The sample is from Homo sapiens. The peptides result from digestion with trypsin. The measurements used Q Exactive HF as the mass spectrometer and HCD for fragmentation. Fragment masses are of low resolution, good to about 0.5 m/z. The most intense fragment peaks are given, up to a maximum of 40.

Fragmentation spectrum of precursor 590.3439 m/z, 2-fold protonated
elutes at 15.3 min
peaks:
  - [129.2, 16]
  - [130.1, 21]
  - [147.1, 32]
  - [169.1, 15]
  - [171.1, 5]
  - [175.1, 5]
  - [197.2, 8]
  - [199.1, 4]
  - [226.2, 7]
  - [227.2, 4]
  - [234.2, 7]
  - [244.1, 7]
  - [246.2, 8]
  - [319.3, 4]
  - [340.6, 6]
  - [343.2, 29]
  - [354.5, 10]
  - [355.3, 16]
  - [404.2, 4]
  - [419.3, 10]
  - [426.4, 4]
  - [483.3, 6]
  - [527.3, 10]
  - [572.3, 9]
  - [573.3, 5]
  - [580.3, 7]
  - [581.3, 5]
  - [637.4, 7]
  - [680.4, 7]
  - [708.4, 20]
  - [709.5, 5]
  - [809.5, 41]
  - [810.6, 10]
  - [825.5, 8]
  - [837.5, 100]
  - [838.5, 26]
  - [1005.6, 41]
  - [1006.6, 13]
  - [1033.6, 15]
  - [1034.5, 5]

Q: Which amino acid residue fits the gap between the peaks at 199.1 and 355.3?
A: gap=156.2; residue=arginine (R); residue mass=156.1

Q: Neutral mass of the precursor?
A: Neutral mass = 2 × (m/z − 1.00728) = 1178.673 Da.

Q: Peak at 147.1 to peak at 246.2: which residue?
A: The spacing of 99.1 matches valine (V), whose residue mass is 99.1.

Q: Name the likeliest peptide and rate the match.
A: VVRPQGAEPVK
Probability correct: 0.99
Alternatives: nothing close

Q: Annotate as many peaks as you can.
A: 837.5: b8, 809.5: a8, 1005.6: a10, 147.1: y1, 343.2: y3, 838.5: b8 M+1, 130.1: y1-NH3, 708.4: b7, 129.2: y1-H2O, 355.3: b3, 1033.6: b10, 419.3: b8++, 246.2: y2, 825.5: y8, 637.4: b6, 680.4: a7, 580.3: b5, 709.5: b7 M+1, 171.1: a2, 1034.5: b10 M+1, 199.1: b2, 319.3: b6++

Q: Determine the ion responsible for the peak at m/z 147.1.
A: m/z 147.1 is due to y1, that is, the last residue (K), charge 1+.

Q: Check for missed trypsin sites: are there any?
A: There are none.

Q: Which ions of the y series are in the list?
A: y1, y2, y3 and y8.